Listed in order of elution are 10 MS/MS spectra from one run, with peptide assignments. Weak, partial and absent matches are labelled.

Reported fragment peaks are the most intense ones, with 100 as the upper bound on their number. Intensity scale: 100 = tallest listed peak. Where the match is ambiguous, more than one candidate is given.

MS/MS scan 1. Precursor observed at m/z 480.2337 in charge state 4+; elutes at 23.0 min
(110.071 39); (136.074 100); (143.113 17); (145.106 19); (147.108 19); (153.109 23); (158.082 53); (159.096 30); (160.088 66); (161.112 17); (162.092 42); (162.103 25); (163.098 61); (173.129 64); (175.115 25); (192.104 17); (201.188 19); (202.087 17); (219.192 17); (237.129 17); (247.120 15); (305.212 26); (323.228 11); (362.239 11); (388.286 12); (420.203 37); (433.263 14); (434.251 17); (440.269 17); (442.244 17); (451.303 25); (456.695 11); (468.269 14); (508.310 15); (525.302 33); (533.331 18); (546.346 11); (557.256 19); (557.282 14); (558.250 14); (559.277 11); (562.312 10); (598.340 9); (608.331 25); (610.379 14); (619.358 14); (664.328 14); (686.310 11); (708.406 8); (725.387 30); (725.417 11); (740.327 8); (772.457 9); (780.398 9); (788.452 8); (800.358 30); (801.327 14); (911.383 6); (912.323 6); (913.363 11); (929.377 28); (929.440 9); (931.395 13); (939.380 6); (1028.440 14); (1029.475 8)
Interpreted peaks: {"420.203": "y3", "557.256": "y4", "686.310": "y5", "800.358": "y6", "929.377": "y7", "1028.440": "y8", "468.269": "b1", "525.302": "b2", "911.383": "y7-18", "608.331": "b3-18", "598.340": "a3", "110.071": "imm H", "136.074": "imm Y", "305.212": "intact tag"}
Rank 1: [iTRAQ8plex]-YGTYTVENEHMNR [0.99]

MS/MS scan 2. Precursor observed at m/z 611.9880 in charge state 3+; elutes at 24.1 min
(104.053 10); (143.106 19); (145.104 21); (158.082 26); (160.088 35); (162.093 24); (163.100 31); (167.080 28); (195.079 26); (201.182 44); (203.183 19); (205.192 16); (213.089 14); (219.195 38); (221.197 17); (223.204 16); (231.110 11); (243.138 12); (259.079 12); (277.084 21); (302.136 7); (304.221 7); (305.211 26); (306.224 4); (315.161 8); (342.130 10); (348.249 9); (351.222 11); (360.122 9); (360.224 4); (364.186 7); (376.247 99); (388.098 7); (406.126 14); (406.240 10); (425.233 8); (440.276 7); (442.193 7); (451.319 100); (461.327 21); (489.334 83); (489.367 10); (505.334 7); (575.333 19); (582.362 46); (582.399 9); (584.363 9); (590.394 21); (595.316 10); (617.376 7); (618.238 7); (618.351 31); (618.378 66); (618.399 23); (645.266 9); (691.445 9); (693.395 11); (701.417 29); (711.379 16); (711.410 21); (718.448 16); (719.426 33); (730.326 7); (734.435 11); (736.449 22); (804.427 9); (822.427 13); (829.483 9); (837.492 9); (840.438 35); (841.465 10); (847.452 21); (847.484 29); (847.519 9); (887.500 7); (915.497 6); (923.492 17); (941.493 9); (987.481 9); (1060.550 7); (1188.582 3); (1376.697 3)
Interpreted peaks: {"451.319": "y1", "582.362": "y2", "711.410": "y3", "840.438": "y4", "987.481": "y5", "376.247": "b1", "489.334": "b2", "618.378": "b3", "719.426": "b4", "847.484": "b5", "693.395": "y3-18", "822.427": "y4-18", "701.417": "b4-18", "406.126": "M[Oxidation]EE internal", "104.053": "imm M", "305.211": "intact tag"}
Rank 1: [iTRAQ8plex]-ALETQM[Oxidation]EEMK[iTRAQ8plex] [0.99]

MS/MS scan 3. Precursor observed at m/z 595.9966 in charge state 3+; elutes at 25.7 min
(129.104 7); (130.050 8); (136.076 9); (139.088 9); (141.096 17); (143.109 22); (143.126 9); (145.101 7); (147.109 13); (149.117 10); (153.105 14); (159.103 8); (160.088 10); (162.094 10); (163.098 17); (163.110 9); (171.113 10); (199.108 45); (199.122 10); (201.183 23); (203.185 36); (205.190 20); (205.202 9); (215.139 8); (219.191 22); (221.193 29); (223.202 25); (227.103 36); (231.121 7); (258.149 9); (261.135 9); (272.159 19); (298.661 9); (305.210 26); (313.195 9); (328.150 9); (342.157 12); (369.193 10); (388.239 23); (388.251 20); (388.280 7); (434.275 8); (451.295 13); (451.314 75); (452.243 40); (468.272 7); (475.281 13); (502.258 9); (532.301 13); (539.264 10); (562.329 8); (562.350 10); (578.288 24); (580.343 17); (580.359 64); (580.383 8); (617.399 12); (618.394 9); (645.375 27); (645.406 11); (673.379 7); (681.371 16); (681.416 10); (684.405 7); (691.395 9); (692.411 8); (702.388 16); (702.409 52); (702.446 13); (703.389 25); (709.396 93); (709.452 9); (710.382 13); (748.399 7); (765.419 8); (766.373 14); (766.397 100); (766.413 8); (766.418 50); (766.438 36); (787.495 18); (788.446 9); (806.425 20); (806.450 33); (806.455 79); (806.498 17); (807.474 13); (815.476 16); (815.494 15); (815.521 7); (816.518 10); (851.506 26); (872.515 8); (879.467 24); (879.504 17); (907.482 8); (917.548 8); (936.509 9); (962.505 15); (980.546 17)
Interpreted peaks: {"451.314": "y1", "580.359": "y2", "806.455": "y4", "452.243": "b1", "709.396": "b4", "766.413": "b5", "879.504": "b6", "980.546": "b7", "562.350": "y2-18", "691.395": "y3-18", "788.446": "y4-18", "475.281": "b2-64", "578.288": "b3-18", "702.409": "b5-64", "748.399": "b5-18", "815.494": "b6-64", "272.159": "GLT internal", "328.150": "TPE internal"}
Rank 1: [iTRAQ8plex]-M[Oxidation]SGLGLTPEEK[iTRAQ8plex] [0.99]

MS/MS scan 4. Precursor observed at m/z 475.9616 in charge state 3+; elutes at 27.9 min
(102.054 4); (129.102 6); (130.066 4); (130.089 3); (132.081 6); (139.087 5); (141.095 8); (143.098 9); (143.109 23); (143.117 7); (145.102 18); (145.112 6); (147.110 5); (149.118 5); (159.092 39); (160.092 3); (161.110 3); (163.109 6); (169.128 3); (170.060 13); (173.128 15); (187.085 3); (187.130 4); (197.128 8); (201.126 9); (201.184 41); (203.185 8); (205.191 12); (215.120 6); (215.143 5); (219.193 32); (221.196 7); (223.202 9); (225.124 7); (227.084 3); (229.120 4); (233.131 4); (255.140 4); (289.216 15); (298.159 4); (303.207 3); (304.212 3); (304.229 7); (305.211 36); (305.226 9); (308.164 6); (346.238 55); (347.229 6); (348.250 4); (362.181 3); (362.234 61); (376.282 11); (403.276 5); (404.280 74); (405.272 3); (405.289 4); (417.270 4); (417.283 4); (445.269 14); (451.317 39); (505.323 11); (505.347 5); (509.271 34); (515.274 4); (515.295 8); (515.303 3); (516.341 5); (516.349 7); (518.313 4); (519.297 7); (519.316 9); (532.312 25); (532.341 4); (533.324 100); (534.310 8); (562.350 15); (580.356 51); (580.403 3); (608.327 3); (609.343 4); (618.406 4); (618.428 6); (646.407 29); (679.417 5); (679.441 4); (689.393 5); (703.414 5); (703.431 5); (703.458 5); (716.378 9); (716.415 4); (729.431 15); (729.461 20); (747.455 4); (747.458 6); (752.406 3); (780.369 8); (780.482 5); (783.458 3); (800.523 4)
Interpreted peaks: {"451.317": "y1", "580.356": "y2", "780.482": "y4", "404.280": "b1", "533.324": "b2", "646.407": "b3", "747.455": "b4", "562.350": "y2-18", "376.282": "a1", "505.323": "a2", "618.406": "a3", "102.054": "imm E", "305.211": "intact tag"}
Rank 1: [iTRAQ8plex]-VELTVEK[iTRAQ8plex] [0.50]; alternatively [iTRAQ8plex]-VEITVEK[iTRAQ8plex] [0.50]
The sequence fits with Ile and with Leu.

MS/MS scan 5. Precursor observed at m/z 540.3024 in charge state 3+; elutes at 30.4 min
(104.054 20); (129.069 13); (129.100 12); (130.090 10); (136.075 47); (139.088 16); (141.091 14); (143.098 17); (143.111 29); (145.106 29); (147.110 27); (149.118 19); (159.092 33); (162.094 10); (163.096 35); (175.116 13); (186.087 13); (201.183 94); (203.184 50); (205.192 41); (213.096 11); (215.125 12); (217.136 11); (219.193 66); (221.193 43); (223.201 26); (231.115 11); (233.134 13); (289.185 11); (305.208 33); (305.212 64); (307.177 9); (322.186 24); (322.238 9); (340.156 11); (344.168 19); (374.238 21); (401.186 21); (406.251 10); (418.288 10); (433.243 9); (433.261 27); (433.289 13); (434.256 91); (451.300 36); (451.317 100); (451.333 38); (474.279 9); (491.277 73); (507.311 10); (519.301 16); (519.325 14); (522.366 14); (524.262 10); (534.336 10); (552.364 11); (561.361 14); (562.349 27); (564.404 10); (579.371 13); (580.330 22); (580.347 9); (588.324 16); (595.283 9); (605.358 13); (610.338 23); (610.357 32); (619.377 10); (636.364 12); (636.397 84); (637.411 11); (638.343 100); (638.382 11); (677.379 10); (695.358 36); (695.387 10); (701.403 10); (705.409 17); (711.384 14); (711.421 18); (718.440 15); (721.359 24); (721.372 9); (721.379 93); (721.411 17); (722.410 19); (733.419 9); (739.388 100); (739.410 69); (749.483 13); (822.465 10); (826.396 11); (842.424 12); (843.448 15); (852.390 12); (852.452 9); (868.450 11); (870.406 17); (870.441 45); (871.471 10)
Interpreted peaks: {"451.317": "y1", "579.371": "y2", "636.397": "y3", "749.483": "y4", "434.256": "b1", "491.277": "b2", "638.343": "b3", "739.388": "b4", "870.441": "b5", "561.361": "y2-18", "562.349": "y2-17", "619.377": "y3-17", "721.379": "b4-18", "610.357": "a3", "104.054": "imm M", "305.212": "intact tag"}
Rank 1: [iTRAQ8plex]-EGFTMIGQK[iTRAQ8plex] [0.99]

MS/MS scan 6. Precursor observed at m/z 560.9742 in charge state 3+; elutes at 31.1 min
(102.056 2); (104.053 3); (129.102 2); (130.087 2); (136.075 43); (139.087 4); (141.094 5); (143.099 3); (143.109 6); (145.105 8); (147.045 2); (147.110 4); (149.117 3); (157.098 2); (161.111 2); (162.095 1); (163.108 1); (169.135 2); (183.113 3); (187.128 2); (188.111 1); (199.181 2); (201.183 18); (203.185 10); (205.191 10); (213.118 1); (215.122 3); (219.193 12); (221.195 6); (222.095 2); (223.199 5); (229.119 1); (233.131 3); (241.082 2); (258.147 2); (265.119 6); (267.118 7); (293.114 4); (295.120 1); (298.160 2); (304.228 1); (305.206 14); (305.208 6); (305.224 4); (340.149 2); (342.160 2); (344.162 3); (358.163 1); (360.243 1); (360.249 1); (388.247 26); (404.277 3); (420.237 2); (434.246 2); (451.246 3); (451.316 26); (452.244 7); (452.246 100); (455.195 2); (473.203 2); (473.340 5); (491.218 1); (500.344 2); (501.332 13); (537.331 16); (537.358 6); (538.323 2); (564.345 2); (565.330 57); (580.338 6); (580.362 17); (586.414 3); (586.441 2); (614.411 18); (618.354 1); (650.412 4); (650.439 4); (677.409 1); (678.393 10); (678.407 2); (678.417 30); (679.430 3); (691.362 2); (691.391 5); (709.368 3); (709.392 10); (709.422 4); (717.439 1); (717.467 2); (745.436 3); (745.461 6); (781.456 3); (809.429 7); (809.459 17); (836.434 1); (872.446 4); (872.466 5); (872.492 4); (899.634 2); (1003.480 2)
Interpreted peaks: {"451.316": "y1", "580.362": "y2", "709.392": "y3", "872.466": "y4", "452.246": "b1", "565.330": "b2", "678.417": "b3", "809.459": "b4", "691.391": "y3-18", "501.332": "b2-64", "745.461": "b4-64", "537.331": "a2", "650.412": "a3", "781.456": "a4", "265.119": "YE-28 internal", "293.114": "YE internal", "102.056": "imm E", "104.053": "imm M", "136.075": "imm Y"}
Rank 1: [iTRAQ8plex]-M[Oxidation]ILMYEEK[iTRAQ8plex] [0.99]

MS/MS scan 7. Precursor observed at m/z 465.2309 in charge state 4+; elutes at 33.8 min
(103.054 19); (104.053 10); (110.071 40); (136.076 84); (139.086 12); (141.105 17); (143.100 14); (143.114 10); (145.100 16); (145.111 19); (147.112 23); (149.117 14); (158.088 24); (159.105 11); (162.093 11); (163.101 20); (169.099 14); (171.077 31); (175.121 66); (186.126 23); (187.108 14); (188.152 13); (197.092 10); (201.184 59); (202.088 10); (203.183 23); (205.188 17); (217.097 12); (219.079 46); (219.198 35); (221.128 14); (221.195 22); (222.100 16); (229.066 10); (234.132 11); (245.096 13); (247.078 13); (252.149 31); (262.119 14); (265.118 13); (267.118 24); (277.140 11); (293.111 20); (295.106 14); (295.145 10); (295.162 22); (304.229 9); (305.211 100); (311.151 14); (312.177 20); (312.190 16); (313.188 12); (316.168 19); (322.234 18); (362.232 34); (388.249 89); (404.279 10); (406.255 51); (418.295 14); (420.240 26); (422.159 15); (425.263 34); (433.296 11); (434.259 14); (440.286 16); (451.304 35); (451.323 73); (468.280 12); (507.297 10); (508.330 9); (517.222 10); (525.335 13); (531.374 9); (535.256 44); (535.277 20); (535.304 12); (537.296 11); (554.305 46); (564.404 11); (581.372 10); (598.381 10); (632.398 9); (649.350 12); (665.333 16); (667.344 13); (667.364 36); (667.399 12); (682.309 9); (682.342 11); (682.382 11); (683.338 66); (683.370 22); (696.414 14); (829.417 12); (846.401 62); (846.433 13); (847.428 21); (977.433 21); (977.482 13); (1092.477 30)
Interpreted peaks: {"175.121": "y1", "312.177": "y2", "425.263": "y3", "554.305": "y4", "683.338": "y5", "846.401": "y6", "977.433": "y7", "1092.477": "y8", "406.255": "b1", "667.364": "b3", "158.088": "y1-17", "295.145": "y2-17", "665.333": "y5-18", "535.304": "b2-18", "649.350": "b3-18", "525.335": "a2", "104.053": "imm M", "110.071": "imm H", "136.076": "imm Y", "305.211": "intact tag"}
Rank 1: [iTRAQ8plex]-TFNVDMYEEIHR [0.99]

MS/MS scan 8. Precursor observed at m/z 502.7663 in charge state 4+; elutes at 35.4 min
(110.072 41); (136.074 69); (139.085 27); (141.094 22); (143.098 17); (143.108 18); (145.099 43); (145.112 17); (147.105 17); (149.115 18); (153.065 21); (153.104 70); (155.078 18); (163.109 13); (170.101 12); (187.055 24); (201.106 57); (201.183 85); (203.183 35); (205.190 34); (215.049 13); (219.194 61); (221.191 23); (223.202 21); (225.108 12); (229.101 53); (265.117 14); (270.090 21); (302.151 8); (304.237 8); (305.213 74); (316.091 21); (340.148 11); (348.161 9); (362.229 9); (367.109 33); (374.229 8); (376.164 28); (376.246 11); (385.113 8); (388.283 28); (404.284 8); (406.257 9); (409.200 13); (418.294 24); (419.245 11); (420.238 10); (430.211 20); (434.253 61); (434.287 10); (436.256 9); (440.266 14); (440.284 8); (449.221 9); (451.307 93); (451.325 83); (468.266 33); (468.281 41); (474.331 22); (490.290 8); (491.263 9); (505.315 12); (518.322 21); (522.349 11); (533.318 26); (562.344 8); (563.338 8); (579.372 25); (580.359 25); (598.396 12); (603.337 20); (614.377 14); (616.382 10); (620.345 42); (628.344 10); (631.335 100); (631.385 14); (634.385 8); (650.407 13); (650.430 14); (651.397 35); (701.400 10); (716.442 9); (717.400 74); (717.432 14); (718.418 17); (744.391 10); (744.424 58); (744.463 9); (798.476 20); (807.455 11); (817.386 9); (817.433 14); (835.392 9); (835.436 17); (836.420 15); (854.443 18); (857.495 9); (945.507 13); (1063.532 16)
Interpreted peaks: {"563.338": "y4", "620.345": "y5", "717.400": "y6", "854.443": "y7", "434.253": "b1", "533.318": "b2", "406.257": "a1", "110.072": "imm H", "136.074": "imm Y", "305.213": "intact tag"}
Rank 1: [iTRAQ8plex]-EVTYELDHPGFQIR [0.90]

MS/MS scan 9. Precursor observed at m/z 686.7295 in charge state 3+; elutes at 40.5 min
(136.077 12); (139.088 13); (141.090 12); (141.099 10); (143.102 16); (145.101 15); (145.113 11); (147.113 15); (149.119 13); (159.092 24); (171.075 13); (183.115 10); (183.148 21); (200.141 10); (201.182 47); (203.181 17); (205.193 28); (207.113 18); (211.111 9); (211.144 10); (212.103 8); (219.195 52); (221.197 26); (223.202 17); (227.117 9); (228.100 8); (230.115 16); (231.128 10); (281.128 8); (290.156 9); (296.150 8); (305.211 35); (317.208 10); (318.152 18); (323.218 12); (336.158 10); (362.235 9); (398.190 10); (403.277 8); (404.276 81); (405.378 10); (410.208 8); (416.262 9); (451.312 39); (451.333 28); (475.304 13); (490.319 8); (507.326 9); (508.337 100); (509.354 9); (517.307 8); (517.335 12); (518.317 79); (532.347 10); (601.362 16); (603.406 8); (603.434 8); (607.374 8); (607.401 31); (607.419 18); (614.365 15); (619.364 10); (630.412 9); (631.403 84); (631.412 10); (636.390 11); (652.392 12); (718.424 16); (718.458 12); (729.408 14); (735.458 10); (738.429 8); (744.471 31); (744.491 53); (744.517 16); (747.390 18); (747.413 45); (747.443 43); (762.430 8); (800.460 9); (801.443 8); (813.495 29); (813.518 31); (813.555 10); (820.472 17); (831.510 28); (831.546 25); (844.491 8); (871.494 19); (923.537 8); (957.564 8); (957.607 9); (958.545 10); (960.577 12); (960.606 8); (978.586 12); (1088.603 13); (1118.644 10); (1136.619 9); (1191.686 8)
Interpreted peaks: {"451.312": "y1", "800.460": "y3", "871.494": "y4", "404.276": "b1", "532.347": "b3", "619.364": "b4", "747.443": "b5", "844.491": "b6", "957.564": "b7", "1088.603": "b8", "601.362": "b4-18", "729.408": "b5-18", "136.077": "imm Y", "159.092": "imm W", "305.211": "intact tag"}
Rank 1: [iTRAQ8plex]-VAGSQPIMVAWYK[iTRAQ8plex] [0.99]

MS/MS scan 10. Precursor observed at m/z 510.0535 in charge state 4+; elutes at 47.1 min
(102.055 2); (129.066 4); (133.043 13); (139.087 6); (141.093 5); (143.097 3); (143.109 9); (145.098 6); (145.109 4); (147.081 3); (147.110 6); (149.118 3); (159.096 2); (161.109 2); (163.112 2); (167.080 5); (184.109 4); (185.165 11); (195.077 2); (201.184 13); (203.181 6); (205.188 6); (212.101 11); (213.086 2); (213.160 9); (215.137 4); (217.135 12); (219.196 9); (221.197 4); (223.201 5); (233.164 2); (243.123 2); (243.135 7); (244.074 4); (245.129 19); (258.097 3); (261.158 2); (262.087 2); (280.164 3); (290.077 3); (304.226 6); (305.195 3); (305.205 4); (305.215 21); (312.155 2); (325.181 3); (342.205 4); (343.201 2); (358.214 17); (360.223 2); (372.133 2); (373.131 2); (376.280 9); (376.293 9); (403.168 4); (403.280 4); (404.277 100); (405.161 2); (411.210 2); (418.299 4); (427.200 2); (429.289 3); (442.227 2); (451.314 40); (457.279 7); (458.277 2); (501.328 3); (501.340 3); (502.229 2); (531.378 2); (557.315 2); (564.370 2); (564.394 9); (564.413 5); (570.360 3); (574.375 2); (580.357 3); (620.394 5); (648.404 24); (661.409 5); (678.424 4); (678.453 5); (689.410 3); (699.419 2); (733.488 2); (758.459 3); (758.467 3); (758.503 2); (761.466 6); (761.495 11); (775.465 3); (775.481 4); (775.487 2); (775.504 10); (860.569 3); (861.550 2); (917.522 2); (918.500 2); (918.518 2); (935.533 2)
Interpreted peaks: {"451.314": "y1", "564.394": "y2", "678.453": "y3", "775.504": "y4", "935.533": "y5", "404.277": "b1", "501.328": "b2", "648.404": "b3", "761.495": "b4", "860.569": "b5", "661.409": "y3-17", "758.467": "y4-17", "918.500": "y5-17", "376.280": "a1", "342.205": "VLE internal", "358.214": "PFL internal", "372.133": "C[Carbamidomethyl]PN internal", "403.168": "LEC[Carbamidomethyl] internal", "457.279": "PFLV internal", "102.055": "imm E", "133.043": "imm C(cam)", "305.215": "intact tag"}
Rank 1: [iTRAQ8plex]-VPFLVLEC[Carbamidomethyl]PNLK[iTRAQ8plex] [0.99]

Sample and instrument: Biological source: Felis catus. Enzyme: trypsin. The instrument used was TripleTOF 5600.